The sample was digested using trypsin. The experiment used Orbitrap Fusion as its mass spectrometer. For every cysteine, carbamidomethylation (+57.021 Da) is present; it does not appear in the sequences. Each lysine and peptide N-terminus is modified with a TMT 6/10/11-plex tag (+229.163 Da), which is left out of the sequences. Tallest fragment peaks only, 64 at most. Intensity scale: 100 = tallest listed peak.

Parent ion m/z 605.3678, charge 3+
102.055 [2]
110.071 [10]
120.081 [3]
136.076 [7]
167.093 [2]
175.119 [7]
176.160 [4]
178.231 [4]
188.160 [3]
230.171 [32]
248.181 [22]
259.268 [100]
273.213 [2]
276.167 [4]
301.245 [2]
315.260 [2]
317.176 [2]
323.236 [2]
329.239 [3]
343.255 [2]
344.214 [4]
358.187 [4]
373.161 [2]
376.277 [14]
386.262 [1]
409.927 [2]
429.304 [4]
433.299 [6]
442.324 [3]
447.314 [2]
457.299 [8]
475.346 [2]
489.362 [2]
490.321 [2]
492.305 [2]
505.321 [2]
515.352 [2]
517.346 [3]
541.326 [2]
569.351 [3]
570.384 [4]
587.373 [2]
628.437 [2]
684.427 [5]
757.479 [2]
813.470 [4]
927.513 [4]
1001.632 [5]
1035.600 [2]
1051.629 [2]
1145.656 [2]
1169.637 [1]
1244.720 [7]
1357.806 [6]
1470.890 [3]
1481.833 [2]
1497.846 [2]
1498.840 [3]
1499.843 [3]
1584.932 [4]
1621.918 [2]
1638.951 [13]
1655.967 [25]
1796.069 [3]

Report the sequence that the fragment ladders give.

The precursor m/z of 605.3678 at charge 3+ translates to a neutral mass of 1813.082 Da.

y-ion ladder, read starting at the C-terminus, from H2O plus a proton (19.018):
y1 175.119: +156.101 = R
y(n) 1001.632: +826.513 = a gap of unknown composition
y(n) 1244.720: +243.088 = a gap consistent with D + Q, or E + N, or G + W
y(n) 1357.806: +113.086 = L/I
y(n) 1470.890: +113.084 = L/I
Final y -> MH+: 343.20 = N with the terminal +229.16

b ladder (N-terminus first), start = proton (1.007):
b1 344.214: +343.207 = N with the terminal +229.16
b2 457.299: +113.085 = L/I
b3 570.384: +113.085 = L/I
b4 684.427: +114.043 = N
b5 813.470: +129.043 = E
b6 927.513: +114.043 = N
b8 1169.637: +242.124 = a gap consistent with E + L/I
From the final b ion to the full peptide (MH+, water subtracted): 626.44 = a gap of unknown composition

Across the two ladders, b 1169.637 to the complement of y 175.119: 470.34 = a gap consistent with K(+229.16) + L/I

Putting the steps together: NLLNEN[gap 242.124][gap 470.34]R. This is not a full sequence. Leu and Ile weigh the same, so both are written L.

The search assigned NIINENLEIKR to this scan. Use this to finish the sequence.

LE weighs 242.127, for the gap of 242.124.
IK[TMT6plex] weighs 470.342, for the gap of 470.34.
The whole peptide comes to 1813.083 Da, against 1813.082 measured.

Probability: 0.99
Fragment assignments:
m/z 102.055: Imm-E
m/z 175.119: y(1)
m/z 230.171: whole tag
m/z 323.236: y(3) 2+
m/z 344.214: b(1)
m/z 429.304: a(2)
m/z 457.299: b(2)
m/z 515.352: y(2)-NH3
m/z 570.384: b(3)
m/z 628.437: y(3)-NH3
m/z 684.427: b(4)
m/z 757.479: y(4)-NH3
m/z 813.470: b(5)
m/z 927.513: b(6)
m/z 1001.632: y(6)
m/z 1169.637: b(8)
m/z 1244.720: y(8)
m/z 1357.806: y(9)
m/z 1470.890: y(10)